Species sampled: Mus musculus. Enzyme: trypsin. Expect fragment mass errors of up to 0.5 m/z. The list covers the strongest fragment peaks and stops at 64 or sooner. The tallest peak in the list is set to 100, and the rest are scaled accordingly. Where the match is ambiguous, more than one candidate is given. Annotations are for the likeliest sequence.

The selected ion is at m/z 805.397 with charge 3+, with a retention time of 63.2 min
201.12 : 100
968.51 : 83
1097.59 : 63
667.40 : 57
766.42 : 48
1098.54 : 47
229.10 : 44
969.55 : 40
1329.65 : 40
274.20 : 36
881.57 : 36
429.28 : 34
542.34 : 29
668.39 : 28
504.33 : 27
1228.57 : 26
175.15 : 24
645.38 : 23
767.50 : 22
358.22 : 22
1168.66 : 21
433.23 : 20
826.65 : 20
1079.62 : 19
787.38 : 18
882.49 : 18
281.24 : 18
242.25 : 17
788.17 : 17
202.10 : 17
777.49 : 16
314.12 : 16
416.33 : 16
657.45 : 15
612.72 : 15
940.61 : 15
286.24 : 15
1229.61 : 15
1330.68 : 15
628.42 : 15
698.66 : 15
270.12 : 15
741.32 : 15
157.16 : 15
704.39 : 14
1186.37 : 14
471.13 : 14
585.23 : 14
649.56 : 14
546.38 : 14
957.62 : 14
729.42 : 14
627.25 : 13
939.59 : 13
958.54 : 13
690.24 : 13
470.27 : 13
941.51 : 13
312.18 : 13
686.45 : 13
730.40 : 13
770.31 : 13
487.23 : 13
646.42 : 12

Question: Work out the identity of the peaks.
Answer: 175.15: y1 +R | 274.20: y2 +V | 504.33: y4 +TE | 667.40: y5 +Y | 766.42: y6 +V | 881.57: y7 +D | 968.51: y8 +S | 1097.59: y9 +E | 1228.57: y10 +M | 1329.65: y11 +T | 686.45: y18^3 | 229.10: b2 +DI | 358.22: b3 +E | 429.28: b4 +A | 542.34: b5 +L | 957.62: b9 | 157.16: y1-H2O | 939.59: b9-H2O | 940.61: b9-NH3 | 1168.66: b11-H2O | 201.12: a2 | 668.39: y5 13C | 882.49: y7 13C | 969.55: y8 13C | 1098.54: y9 13C | 1229.61: y10 13C | 1330.68: y11 13C

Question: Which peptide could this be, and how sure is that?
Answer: {"DIEALKSSLQTMESDVYTEVR": 0.99}